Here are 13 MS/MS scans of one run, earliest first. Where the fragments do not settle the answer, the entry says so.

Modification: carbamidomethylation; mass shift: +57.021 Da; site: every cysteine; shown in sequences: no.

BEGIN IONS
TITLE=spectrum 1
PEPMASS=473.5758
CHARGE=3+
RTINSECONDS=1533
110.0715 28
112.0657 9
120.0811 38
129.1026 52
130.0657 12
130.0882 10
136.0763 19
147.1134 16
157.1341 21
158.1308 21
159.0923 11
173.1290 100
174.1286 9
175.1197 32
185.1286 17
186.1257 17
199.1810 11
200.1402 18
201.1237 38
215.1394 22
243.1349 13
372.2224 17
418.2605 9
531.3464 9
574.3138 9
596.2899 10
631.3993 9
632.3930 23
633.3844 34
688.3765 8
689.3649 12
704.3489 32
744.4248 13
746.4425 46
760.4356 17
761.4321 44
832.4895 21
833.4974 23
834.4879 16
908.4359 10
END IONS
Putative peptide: NLDDTVTDEKLR, uncertain
Matched peaks: 175.1197 = y1; 200.1402 = a2; 596.2899 = y10++

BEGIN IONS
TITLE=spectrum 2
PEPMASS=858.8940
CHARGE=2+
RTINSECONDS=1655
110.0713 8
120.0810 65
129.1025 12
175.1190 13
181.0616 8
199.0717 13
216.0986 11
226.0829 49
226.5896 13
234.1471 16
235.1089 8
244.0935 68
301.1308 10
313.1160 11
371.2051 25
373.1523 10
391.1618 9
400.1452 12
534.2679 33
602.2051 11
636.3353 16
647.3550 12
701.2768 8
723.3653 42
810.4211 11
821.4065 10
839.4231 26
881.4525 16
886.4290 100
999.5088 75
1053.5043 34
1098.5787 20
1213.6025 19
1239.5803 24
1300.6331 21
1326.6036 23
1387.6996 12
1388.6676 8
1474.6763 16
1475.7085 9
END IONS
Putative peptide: ENFSGEGDAYIYHSK, probable
Modified residues: none
Cleavages seen: 10 of 14
Matched peaks: 244.0935 = b2; 120.0810 = F immonium; 226.0829 = b2-H2O; 1053.5043 = y9; 534.2679 = y4; 371.2051 = y3; 1239.5803 = y11; 1326.6036 = y12; 881.4525 = y7; 234.1471 = y2; 129.1025 = y1-H2O; 647.3550 = y5; 810.4211 = y6; 216.0986 = a2; 373.1523 = b3-H2O; 301.1308 = internal-YH; 391.1618 = b3; 235.1089 = internal-FS; 110.0713 = H immonium

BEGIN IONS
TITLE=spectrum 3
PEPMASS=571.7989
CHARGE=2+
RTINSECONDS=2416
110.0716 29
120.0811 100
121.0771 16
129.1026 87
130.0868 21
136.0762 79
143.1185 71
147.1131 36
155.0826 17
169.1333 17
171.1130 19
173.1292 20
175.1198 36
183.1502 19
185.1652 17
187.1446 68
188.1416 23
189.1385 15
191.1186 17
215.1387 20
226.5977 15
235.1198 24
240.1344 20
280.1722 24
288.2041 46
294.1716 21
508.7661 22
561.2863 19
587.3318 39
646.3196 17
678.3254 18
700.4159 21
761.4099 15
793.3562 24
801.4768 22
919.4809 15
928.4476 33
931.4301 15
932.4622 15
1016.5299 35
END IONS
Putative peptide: TLNSFYELR, probable
Modified residues: none
Cleavages seen: 3 of 8
Matched peaks: 120.0811 = F immonium; 136.0762 = Y immonium; 187.1446 = a2; 288.2041 = y2; 175.1198 = y1; 928.4476 = y7; 215.1387 = b2

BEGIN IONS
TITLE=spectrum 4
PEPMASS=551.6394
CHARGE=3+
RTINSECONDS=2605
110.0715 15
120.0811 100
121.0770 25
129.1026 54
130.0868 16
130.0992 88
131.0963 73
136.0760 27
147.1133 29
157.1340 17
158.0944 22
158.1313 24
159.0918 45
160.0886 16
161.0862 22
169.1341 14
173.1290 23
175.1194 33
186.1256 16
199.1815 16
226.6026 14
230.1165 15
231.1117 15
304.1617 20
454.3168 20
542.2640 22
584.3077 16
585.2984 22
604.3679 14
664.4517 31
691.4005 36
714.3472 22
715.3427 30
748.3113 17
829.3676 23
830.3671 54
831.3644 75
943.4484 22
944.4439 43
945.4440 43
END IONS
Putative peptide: RAILPILQAEEDER, probable
Modified residues: none
Cleavages seen: 5 of 13
Matched peaks: 175.1194 = y1; 664.4517 = b6; 158.0944 = y1-NH3; 454.3168 = b4; 304.1617 = y2; 748.3113 = y6

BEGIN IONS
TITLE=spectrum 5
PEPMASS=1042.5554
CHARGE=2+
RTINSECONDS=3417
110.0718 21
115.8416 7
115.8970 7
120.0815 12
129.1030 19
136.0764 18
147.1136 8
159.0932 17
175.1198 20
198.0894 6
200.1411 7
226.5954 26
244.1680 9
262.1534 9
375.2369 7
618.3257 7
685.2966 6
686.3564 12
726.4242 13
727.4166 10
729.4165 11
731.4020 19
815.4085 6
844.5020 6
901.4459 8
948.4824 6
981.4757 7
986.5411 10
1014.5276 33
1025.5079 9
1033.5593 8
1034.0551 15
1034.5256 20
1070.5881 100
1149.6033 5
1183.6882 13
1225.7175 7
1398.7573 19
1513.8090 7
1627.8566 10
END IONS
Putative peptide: KASGLNDSQIPEILNEISR, secure
Modified residues: none
Cleavages seen: 12 of 18
Matched peaks: 1070.5881 = y9; 1014.5276 = b10; 175.1198 = y1; 731.4020 = y6; 1398.7573 = y12; 1034.0551 = prec-NH3++; 1183.6882 = y10; 686.3564 = b7; 986.5411 = a10; 1627.8566 = y14; 262.1534 = y2; 1033.5593 = prec-H2O++; 901.4459 = b9; 618.3257 = y5; 375.2369 = y3; 200.1411 = b2; 1513.8090 = y13; 844.5020 = y7

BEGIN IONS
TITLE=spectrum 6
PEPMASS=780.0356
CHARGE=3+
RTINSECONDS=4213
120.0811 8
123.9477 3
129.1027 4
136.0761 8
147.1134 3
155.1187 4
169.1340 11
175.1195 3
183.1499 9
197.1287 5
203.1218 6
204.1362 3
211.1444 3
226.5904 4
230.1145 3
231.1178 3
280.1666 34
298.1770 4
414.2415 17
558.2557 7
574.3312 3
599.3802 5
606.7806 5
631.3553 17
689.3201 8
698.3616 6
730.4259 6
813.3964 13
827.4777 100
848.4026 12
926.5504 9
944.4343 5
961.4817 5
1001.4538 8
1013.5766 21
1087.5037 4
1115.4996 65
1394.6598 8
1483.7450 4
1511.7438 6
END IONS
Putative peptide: VMAMESEADALTQIGTDELEGK, uncertain
Matched peaks: 848.4026 = y8; 203.1218 = a2; 961.4817 = y9; 944.4343 = y18-H2O++; 129.1027 = y1-H2O; 147.1134 = y1; 231.1178 = b2; 204.1362 = y2

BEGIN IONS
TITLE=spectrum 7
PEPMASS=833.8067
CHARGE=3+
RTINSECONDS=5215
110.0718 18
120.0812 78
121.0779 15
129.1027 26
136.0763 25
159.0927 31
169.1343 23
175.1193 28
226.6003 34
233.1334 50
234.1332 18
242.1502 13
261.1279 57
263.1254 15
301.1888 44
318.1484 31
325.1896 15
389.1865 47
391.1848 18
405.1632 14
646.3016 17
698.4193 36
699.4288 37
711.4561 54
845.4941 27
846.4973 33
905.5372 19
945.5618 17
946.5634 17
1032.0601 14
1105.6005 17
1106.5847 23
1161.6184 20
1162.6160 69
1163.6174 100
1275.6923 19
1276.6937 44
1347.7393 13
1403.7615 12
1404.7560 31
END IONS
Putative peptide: KPIVWEILQEVMQGHPVLLNR, uncertain
Matched peaks: 711.4561 = y6; 159.0927 = W immonium; 175.1193 = y1; 905.5372 = y8; 110.0718 = H immonium

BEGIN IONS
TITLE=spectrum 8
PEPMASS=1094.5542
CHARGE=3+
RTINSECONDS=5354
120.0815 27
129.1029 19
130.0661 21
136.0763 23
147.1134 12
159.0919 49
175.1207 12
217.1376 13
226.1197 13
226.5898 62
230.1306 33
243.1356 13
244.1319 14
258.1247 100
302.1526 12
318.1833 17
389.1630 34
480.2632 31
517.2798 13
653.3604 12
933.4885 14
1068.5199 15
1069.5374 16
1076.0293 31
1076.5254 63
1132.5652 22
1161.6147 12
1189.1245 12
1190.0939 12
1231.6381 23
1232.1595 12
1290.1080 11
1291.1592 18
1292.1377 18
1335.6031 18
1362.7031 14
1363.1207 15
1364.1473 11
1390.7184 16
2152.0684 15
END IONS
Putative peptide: WAMLGAAGFIIPEALNKYGANCGPEAVWFK, probable
Modified residues: only the fixed ones
Cleavages seen: 11 of 29
Matched peaks: 258.1247 = b2; 1076.5254 = y19++ isotope; 159.0919 = W immonium; 389.1630 = b3; 230.1306 = a2; 1076.0293 = y19++; 480.2632 = y3; 120.0815 = F immonium; 136.0763 = Y immonium; 1132.5652 = y20++; 129.1029 = y1-H2O; 1291.1592 = y23++; 1335.6031 = y12; 318.1833 = internal-GFI; 1390.7184 = y26++; 933.4885 = y8; 653.3604 = internal-PEALNK; 147.1134 = y1; 302.1526 = internal-MLG; 1189.1245 = y21++

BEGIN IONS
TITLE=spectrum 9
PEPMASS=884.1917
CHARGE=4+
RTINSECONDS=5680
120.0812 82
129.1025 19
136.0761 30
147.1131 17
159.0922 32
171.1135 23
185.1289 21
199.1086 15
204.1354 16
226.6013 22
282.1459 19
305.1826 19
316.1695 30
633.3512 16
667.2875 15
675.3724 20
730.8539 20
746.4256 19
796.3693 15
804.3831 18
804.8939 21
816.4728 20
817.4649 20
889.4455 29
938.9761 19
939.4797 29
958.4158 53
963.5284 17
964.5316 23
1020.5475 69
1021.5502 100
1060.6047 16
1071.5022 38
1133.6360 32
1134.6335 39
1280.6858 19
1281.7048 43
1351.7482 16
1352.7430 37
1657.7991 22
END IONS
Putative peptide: HDDYKFNGLAWLFLGVPTTSSLLYQEEFDK, probable
Modified residues: none
Cleavages seen: 8 of 29
Matched peaks: 120.0812 = F immonium; 958.4158 = y7; 1071.5022 = y8; 159.0922 = W immonium; 136.0761 = Y immonium; 889.4455 = b15++; 939.4797 = b16++ isotope; 1657.7991 = y14; 730.8539 = b12++; 938.9761 = b16++; 129.1025 = y1-H2O; 804.3831 = b13++; 147.1131 = y1; 667.2875 = y5
Likely also present: LAMVAFLGFAVQAAATGK/2 at m/z 883.50, with 185.1289 = b2; 204.1354 = y2; 305.1826 = y3; 316.1695 = b3; 746.4256 = b7; 963.5284 = y10; 1020.5475 = y11; 1021.5502 = b10; 1133.6360 = y12; 1351.7482 = y14

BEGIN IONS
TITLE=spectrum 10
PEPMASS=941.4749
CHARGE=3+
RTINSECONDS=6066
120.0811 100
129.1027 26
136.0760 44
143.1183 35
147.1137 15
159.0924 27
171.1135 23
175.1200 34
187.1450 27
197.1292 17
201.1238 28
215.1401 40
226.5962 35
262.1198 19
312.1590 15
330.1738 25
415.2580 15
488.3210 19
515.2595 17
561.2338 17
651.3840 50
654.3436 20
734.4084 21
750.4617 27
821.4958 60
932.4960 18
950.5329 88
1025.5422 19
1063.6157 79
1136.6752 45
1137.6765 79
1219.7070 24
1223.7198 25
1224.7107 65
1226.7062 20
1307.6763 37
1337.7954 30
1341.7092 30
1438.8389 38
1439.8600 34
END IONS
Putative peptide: AVFNYDFDSLTNDTGVIEAVYTVLR, probable
Modified residues: none
Cleavages seen: 9 of 24
Matched peaks: 120.0811 = F immonium; 950.5329 = y8; 1063.6157 = y9; 821.4958 = y7; 651.3840 = y5; 136.0760 = Y immonium; 215.1401 = internal-LT; 143.1183 = a2; 175.1200 = y1; 201.1238 = internal-SL; 750.4617 = y6; 187.1450 = internal-LT-CO; 1219.7070 = y11; 171.1135 = b2; 262.1198 = internal-FN; 488.3210 = y4; 197.1292 = internal-LT-H2O

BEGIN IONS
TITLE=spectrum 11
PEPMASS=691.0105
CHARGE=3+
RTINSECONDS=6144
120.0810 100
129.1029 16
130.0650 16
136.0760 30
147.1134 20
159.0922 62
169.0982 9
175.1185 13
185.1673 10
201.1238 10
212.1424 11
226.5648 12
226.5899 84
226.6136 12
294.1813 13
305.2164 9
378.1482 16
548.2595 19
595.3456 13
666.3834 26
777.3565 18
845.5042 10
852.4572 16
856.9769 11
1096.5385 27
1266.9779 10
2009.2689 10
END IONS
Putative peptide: FNSDLEAVVDEWATSLFK, probable
Modified residues: none
Cleavages seen: 6 of 17
Matched peaks: 120.0810 = F immonium; 159.0922 = W immonium; 1096.5385 = y9; 666.3834 = y6; 147.1134 = y1; 852.4572 = y7; 129.1029 = y1-H2O; 294.1813 = y2; 595.3456 = y5; 201.1238 = internal-SL

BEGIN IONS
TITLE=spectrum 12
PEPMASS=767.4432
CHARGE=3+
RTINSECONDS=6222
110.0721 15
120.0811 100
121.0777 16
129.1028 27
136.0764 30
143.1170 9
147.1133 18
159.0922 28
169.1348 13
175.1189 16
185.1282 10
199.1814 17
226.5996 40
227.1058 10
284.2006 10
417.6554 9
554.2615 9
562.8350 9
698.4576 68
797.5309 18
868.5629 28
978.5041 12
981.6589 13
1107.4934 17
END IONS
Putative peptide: FNAM[+15.9949]QAVTLDVLLAVPVLLTR, probable
Modified residues: oxidation on M4
Cleavages seen: 6 of 20
Matched peaks: 120.0811 = F immonium; 698.4576 = y6; 868.5629 = y8; 797.5309 = y7; 1107.4934 = b10; 175.1189 = y1; 981.6589 = y9; 185.1282 = internal-LA

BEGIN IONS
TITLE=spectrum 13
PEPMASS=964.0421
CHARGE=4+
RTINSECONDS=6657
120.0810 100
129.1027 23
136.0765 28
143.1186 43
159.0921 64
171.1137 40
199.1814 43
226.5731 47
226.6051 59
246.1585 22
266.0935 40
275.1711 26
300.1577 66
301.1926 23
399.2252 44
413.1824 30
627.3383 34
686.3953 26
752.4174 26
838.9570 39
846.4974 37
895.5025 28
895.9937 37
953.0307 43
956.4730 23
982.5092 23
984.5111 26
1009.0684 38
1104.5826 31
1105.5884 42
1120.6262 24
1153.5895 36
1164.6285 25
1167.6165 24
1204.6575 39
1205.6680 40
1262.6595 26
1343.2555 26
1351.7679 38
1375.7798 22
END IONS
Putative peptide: GIEVLDPWEIPFLNTLILLSSGAAVTWAHHAILAGK, probable
Modified residues: none
Cleavages seen: 9 of 35
Matched peaks: 120.0810 = F immonium; 300.1577 = b3; 159.0921 = W immonium; 399.2252 = b4; 143.1186 = a2; 1205.6680 = y11 isotope; 171.1137 = b2; 1204.6575 = y11; 838.9570 = y17++; 846.4974 = y8; 627.3383 = b6; 413.1824 = internal-PWE; 895.5025 = y18++; 686.3953 = internal-PFLNTL; 275.1711 = y3; 129.1027 = y1-H2O

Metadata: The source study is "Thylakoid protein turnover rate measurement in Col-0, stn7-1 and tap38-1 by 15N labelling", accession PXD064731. The sample is from Arabidopsis thaliana. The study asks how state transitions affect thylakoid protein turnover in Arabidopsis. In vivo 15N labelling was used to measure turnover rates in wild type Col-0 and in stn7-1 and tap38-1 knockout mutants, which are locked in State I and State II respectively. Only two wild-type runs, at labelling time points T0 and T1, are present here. The protease here was trypsin. The mass spectrometer used was Orbitrap Exploris 240, with HCD as the fragmentation method.